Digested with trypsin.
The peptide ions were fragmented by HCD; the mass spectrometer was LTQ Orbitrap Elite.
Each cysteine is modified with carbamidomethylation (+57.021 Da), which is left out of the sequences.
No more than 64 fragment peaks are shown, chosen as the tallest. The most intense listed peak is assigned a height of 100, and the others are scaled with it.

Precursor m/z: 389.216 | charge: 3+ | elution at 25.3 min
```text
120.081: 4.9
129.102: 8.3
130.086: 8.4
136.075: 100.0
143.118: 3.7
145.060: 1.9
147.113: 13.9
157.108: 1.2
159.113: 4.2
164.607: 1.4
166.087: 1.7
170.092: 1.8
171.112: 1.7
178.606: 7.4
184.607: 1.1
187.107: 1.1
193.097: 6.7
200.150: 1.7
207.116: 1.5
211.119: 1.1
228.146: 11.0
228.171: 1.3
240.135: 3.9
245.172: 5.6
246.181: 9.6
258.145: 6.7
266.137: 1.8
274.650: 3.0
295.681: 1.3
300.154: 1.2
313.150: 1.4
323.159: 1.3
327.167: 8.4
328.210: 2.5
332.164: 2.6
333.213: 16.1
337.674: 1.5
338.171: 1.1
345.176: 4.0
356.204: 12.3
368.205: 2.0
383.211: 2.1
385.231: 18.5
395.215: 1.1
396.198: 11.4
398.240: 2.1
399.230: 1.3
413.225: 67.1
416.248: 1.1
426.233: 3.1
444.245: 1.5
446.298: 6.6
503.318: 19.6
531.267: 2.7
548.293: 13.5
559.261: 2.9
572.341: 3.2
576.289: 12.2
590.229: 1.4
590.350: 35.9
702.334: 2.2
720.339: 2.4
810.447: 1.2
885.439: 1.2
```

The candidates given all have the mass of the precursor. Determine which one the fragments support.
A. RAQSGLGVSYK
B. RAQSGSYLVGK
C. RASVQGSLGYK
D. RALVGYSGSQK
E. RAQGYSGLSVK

Candidate E. Per candidate, the matched b and y ions number 5 for A, 5 for B, 3 for C, 2 for D and 15 for E.

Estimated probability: 0.99
What each peak is: 129.102 = y1-H2O | 130.086 = y1-NH3 | 136.075 = immonium Y | 143.118 = internal-GL-CO | 145.060 = internal-SG | 147.113 = y1 | 159.113 = internal-SV-CO | 170.092 = b3-NH3^2 | 171.112 = internal-GL | 178.606 = b3^2 | 187.107 = internal-SV | 200.150 = a2 | 207.116 = b4^2 | 211.119 = b2-NH3 | 228.146 = b2 | 228.171 = y2-H2O | 240.135 = internal-SGL-H2O | 246.181 = y2 | 258.145 = internal-SGL | 295.681 = y6^2 | 323.159 = b6-H2O^2 | 328.210 = a3 | 332.164 = b6^2 | 333.213 = y3 | 345.176 = internal-SGLS | 356.204 = b3 | 368.205 = y7-H2O^2 | 383.211 = precursor-H2O^3 | 385.231 = a4 | 395.215 = b4-H2O | 396.198 = b4-NH3 | 413.225 = b4 | 446.298 = y4 | 503.318 = y5 | 548.293 = a5 | 559.261 = b5-NH3 | 572.341 = y6-H2O | 576.289 = b5 | 590.350 = y6 | 702.334 = b7-H2O | 720.339 = b7